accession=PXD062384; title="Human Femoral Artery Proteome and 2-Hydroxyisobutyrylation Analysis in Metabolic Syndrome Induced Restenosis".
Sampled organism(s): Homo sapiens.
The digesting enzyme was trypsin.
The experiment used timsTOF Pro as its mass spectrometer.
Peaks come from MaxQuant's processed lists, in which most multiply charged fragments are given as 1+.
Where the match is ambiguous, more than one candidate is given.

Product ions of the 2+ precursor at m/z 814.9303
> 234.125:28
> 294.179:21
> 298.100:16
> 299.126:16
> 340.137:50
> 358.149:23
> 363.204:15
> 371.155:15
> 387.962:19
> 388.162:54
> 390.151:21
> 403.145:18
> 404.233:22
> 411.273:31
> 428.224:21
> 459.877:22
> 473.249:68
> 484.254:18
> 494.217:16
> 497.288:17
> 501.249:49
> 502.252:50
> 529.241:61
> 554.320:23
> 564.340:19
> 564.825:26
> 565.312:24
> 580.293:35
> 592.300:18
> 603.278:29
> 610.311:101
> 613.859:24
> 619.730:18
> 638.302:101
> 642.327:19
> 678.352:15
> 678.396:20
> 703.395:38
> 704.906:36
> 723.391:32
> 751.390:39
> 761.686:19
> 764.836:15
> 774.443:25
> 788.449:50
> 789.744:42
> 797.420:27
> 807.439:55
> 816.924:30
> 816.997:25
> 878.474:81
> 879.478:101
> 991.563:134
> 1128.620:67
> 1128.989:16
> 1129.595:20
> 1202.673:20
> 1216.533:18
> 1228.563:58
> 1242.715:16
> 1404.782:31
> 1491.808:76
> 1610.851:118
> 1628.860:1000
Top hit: HSYLHLAENYLIR 0.99
Modifications: none | Elemental formula: C75H113N21O20 | Calculated mass: 1627.8471 Da | Explained intensity: 59% | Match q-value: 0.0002
Peak annotations:
1628.860,parent+
991.563,y8+
638.302,b5+
610.311,a5+
878.474,y7+
1491.808,y12+
473.249,a4+
1128.620,y9+
1228.563,b10+
807.439,y6+
388.162,b3+
501.249,b4+
751.390,b6+
723.391,a6+
1404.782,y11+
678.396,y5+